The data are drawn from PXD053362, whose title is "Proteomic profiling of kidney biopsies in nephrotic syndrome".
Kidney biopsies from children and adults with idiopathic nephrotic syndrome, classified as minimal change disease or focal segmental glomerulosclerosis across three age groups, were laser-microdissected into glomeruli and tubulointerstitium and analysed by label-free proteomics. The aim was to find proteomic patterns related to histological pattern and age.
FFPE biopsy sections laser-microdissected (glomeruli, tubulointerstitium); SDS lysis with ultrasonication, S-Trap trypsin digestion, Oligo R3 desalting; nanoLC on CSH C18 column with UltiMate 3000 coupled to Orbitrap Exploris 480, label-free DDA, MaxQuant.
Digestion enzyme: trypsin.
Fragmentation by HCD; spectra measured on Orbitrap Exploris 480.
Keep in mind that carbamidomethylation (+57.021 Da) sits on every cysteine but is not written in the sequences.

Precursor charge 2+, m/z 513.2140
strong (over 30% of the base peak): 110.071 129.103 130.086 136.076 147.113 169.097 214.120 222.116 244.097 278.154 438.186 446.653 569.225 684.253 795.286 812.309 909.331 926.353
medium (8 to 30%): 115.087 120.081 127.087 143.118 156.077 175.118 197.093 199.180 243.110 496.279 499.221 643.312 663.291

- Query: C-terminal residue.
  Residue: lysine (K).

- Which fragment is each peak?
  569.225 → y4
684.253 → y5
438.186 → y3
147.113 → y1
926.353 → y7
129.103 → y1-H2O
278.154 → y2
795.286 → y6-NH3
812.309 → y6
214.120 → b2
909.331 → y7-NH3
130.086 → y1-NH3
197.093 → b2-NH3
243.110 → NQ internal

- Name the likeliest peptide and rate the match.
  VNQDMCMK, confident, 99%

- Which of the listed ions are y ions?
  y1, y2, y3, y4, y5, y6 and y7.

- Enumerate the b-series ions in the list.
  b2.